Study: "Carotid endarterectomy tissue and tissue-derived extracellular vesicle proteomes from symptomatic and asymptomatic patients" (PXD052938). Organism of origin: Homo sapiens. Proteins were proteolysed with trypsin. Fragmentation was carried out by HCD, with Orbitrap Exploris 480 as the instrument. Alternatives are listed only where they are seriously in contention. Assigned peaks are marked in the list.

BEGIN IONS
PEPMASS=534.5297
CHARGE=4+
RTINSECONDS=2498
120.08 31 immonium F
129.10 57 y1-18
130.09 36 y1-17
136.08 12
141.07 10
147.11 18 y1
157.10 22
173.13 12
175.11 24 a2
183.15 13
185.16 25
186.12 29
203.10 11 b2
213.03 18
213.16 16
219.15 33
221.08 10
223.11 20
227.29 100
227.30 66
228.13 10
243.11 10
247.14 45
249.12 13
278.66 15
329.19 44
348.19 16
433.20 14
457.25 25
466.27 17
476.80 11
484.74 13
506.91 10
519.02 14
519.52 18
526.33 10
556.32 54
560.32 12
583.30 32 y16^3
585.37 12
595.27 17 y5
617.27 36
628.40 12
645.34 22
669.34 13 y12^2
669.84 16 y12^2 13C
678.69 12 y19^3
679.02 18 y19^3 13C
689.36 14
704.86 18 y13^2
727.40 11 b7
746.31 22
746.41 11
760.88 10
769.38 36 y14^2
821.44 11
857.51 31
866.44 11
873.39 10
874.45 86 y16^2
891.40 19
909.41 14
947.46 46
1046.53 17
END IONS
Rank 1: TTGKPIEASIRGELSGDFEK
Probability: 0.90
Could also be: none close
Modifications: none
Elemental formula: C92H151N25O33
Precursor mass error: -0.4 ppm
Matched intensity: 30%
Bond coverage: 8 of 19
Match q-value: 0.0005
Organism: Homo sapiens
Neutral mass: 2134.090 Da